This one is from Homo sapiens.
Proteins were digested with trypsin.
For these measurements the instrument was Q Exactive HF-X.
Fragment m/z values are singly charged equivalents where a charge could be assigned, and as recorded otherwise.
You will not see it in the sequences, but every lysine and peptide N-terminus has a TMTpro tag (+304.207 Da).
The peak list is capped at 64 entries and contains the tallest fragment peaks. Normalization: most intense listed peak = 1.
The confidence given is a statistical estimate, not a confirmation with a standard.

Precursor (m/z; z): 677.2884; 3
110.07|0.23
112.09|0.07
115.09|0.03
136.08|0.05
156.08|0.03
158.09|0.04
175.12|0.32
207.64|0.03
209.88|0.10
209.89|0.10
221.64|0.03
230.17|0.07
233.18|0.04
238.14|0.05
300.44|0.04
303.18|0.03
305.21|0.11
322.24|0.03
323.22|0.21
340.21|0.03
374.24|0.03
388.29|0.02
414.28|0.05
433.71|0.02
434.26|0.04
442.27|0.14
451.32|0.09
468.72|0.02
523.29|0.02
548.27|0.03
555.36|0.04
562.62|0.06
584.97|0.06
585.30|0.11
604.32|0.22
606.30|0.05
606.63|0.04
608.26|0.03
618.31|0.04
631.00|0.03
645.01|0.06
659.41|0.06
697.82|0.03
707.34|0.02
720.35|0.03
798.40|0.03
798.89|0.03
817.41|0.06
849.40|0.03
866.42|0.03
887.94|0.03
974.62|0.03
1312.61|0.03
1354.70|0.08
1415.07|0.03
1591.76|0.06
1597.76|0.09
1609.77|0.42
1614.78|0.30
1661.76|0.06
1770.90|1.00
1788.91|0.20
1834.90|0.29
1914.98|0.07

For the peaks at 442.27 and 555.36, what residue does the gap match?
Observed 113.09, residue mass 113.08, matched to leucine or isoleucine (L/I).

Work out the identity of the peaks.
175.12 -> y1, 238.14 -> y4 2+, 604.32 -> y5, 433.71 -> y7 2+, 442.27 -> b1, 221.64 -> b1 2+, 555.36 -> b2, 158.09 -> y1-NH3, 414.28 -> a1, 110.07 -> imm. H, 112.09 -> imm. R-NH3, 305.21 -> cleaved tag

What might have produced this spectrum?
* HLS[Phospho]M[Oxidation]QS[Phospho]FDESGRR: near certain, 99%

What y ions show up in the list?
y1, y4, y5 and y7.

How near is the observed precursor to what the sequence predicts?
Computed m/z 677.2890, giving -0.8 ppm error.

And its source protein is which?
Ninein (NIN, Q8N4C6), residues 267 to 279.